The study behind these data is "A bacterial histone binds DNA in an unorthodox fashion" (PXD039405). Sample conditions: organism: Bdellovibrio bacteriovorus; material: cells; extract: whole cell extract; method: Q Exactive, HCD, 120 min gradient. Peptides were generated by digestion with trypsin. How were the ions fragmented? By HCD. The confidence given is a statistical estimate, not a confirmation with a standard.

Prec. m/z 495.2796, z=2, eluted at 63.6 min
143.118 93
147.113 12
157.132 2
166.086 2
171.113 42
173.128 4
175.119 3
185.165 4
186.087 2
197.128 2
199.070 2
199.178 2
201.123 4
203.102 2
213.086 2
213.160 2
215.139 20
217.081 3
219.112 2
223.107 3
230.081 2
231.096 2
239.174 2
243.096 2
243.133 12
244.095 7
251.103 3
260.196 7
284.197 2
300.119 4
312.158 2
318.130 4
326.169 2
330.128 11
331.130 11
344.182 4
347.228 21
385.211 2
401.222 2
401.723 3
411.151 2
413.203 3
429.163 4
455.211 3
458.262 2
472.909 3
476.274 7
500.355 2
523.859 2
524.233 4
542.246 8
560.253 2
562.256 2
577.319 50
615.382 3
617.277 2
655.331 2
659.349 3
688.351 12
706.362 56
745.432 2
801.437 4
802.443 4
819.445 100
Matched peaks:
* 143.118 = a2
* 147.113 = y1
* 171.113 = b2
* 173.128 = int(SL-28)
* 185.165 = int(VL-28)
* 199.070 = int(ES-18)
* 201.123 = int(SL)
* 203.102 = int(ET-28)
* 213.086 = int(ET-18)
* 213.160 = int(VL)
* 215.139 = int(LE-28)
* 217.081 = int(ES)
* 231.096 = int(ET)
* 243.133 = int(LE)
* 260.196 = y2
* 284.197 = b3
* 300.119 = int(TES-18)
* 318.130 = int(TES)
* 326.169 = int(LET-18)
* 344.182 = int(LET)
* 347.228 = y3
* 401.222 = y7-18^2+
* 458.262 = y4-18
* 476.274 = y4
* 577.319 = y5
* 688.351 = y6-18
* 706.362 = y6
* 801.437 = y7-18
* 802.443 = y7-18 isotope
* 819.445 = y7
Likeliest peptide: AVLETESLK [90%]
Elemental formula: C43H76N10O16
Mass error: +0.6 ppm
Bond coverage: 7 of 8
Neutral mass: 988.545 Da